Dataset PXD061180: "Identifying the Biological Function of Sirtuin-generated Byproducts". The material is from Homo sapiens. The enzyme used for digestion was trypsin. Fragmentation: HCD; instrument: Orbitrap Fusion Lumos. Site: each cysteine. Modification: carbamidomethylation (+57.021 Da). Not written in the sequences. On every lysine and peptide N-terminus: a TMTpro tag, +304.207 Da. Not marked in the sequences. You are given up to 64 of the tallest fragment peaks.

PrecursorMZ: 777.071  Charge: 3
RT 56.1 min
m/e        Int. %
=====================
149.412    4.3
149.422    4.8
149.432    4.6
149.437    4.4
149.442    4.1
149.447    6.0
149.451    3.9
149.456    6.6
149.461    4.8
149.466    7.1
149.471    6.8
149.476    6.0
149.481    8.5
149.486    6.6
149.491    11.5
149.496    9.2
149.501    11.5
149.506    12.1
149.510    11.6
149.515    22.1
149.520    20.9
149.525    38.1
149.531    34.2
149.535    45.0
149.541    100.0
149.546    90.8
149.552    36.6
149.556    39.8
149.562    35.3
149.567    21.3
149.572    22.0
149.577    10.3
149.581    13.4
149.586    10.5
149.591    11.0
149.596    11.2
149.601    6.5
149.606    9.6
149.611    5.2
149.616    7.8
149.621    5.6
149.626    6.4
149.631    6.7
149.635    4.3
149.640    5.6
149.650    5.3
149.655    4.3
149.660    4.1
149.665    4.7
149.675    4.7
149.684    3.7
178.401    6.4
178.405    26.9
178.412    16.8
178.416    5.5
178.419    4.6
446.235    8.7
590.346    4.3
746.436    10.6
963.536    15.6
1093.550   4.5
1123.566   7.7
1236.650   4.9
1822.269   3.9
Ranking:
* LGDVGM(ox)AELCPGLLHPSSR (confidence 90%)
Modifications: oxidation on M6; Elemental formula: C93[13C]7H166N26[15N]2O31S2; Calculated monoisotopic mass: 2328.1891 Da; Explained intensity: 6%; Cleavages seen: 6 of 18; Protein: Ribonuclease inhibitor (RNH1, P13489); Residues: 239-257; Organism: Homo sapiens; Measured neutral mass: 2328.191 Da
Ions assigned:
- 446.235: y4
- 590.346: b3
- 746.436: b5
- 963.536: y9
- 1093.550: b8
- 1123.566: y10
- 1236.650: y11